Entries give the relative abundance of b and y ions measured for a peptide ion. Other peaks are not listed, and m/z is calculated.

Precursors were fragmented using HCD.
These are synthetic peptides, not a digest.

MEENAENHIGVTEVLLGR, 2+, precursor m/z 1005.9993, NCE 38
943.557 [100] "y9"
1056.641 [42] "y10"
787.467 [22] "y7"
1193.700 [19] "y11"
261.090 [17] "b2"
557.377 [16] "y5"
955.357 [13] "b8"
1307.743 [12] "y12"
175.119 [11] "y1"
232.140 [11] "y2"
458.309 [11] "y4"
345.224 [9] "y3"
575.213 [9] "b5"
886.536 [9] "y8"
390.133 [8] "b3"
686.420 [6] "y6"
1436.786 [6] "y13"
504.176 [5] "b4"
597.354 [4] "y11++"
1068.442 [4] "b9"
704.256 [3] "b6"
1125.463 [3] "b10"
818.299 [2] "b7"
940.479 [2] "y17++"
754.415 [1] "y14++"

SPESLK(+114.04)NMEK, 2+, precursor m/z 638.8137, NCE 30
595.298 [100] "y9++"
963.493 [90] "y7"
1092.535 [55] "y8"
763.377 [49] "y5"
185.092 [47] "b2"
521.239 [32] "y4"
314.135 [28] "b3"
876.461 [28] "y6"
147.113 [22] "y1"
276.155 [15] "y2"
401.167 [13] "b4"
407.196 [11] "y3"
482.250 [6] "y7++"
514.251 [6] "b5"
756.389 [6] "b6"
1130.515 [6] "b9"
870.432 [4] "b7"

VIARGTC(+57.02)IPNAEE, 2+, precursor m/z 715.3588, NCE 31
871.482 [100] "b8"
559.236 [50] "y5"
577.311 [19] "b11++"
758.398 [15] "b7"
1153.615 [14] "b11"
148.060 [11] "y1"
1082.578 [11] "b10"
213.160 [6] "b2"
277.103 [5] "y2"
541.792 [4] "b10++"
1217.558 [4] "y11"
348.140 [3] "y3"
379.703 [3] "b7++"
436.245 [3] "b8++"
440.298 [3] "b4"
484.771 [3] "b9++"
672.320 [3] "y6"
1282.657 [3] "b12"
462.183 [2] "y4"
598.367 [2] "b6"
641.832 [1] "b12++"

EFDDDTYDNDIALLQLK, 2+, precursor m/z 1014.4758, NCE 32
501.340 [100] "y4"
685.461 [83] "y6"
1142.642 [81] "y10"
614.424 [65] "y5"
1305.705 [63] "y11"
388.255 [60] "y3"
260.197 [51] "y2"
1027.615 [36] "y9"
798.545 [30] "y7"
1406.753 [26] "y12"
913.572 [24] "y8"
147.113 [22] "y1"
277.118 [15] "b2"
1521.780 [14] "y13"
1751.833 [12] "y15"
1636.807 [9] "y14"
723.247 [8] "b6"
1230.407 [6] "b10"
392.145 [5] "b3"
507.172 [5] "b4"
622.199 [5] "b5"
886.310 [3] "b7"

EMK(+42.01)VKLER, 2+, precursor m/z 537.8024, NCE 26
644.409 [100] "y5"
545.341 [98] "y4"
407.761 [86] "y6++"
814.515 [74] "y6"
473.281 [57] "y7++"
417.246 [35] "y3"
175.119 [30] "y1"
304.162 [20] "y2"
900.486 [13] "b7"
530.264 [12] "b4"
771.443 [5] "b6"
261.090 [4] "b2"

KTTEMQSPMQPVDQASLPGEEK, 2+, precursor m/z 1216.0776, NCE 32
559.272 [100] "y5"
1269.632 [21] "y12"
1162.523 [16] "b10"
806.371 [15] "b7"
759.388 [11] "y7"
672.356 [10] "y6"
1625.784 [10] "y15"
719.339 [8] "b6"
958.484 [8] "y9"
830.425 [7] "y8"
276.155 [6] "y2"
462.219 [6] "y4"
591.281 [5] "b5"
1073.511 [5] "y10"
1872.883 [5] "b17"
460.240 [4] "b4"
1034.464 [4] "b9"
1712.816 [4] "y16"
405.198 [3] "y3"
1473.671 [3] "b13"
147.113 [2] "y1"
230.150 [2] "b2"
1358.644 [2] "b12"

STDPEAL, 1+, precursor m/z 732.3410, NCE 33
429.234 [100] "y4"
601.246 [31] "b6"
530.209 [21] "b5"
304.114 [18] "b3"
401.167 [12] "b4"
132.102 [8] "y1"
203.139 [7] "y2"
544.261 [7] "y5"
189.087 [6] "b2"
332.182 [6] "y3"

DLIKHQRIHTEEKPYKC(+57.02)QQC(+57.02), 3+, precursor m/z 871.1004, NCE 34
229.118 [100] "b2"
983.407 [74] "y7"
179.048 [59] "y1"
814.947 [57] "b13++"
1071.502 [41] "y16++"
750.900 [35] "b12++"
723.291 [30] "y5"
1135.549 [27] "y17++"
571.333 [26] "b9++"
686.378 [23] "b11++"
307.107 [22] "y2"
945.005 [17] "b15++"
891.516 [14] "b7"
1009.053 [14] "b16++"
1141.659 [14] "b9"
1628.887 [14] "b13"
1002.973 [13] "y15++"
1111.502 [13] "y8"
342.202 [11] "b3"
595.196 [11] "y4"
621.857 [10] "b10++"
1004.600 [10] "b8"
1153.097 [10] "b18++"
863.473 [9] "b14++"
1192.092 [9] "y18++"
446.262 [7] "b7++"
1371.749 [7] "b11"
1500.792 [7] "b12"
735.415 [6] "b6"
1240.545 [6] "y9"
435.166 [5] "y3"
502.804 [5] "b8++"
938.943 [5] "y14++"
1089.068 [5] "b17++"

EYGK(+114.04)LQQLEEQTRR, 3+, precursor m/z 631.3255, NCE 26
650.852 [100] "y10++"
800.432 [90] "y12++"
594.310 [40] "y9++"
530.281 [14] "y8++"
771.921 [14] "y11++"
466.251 [6] "y7++"
293.113 [5] "b2"
409.709 [4] "y6++"
881.963 [4] "y13++"
345.188 [3] "y5++"
175.119 [2] "y1"
280.667 [2] "y4++"
602.304 [2] "b9++"
592.273 [1] "b4"

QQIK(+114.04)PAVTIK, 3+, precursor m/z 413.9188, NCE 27
628.403 [100] "y6"
314.705 [25] "y6++"
460.313 [21] "y4"
361.245 [20] "y3"
531.350 [19] "y5"
147.113 [13] "y1"
435.774 [10] "y7++"
257.124 [9] "b2"
370.208 [9] "b3"
260.197 [7] "y2"
306.677 [7] "b4++"
492.316 [2] "y8++"
612.346 [2] "b4"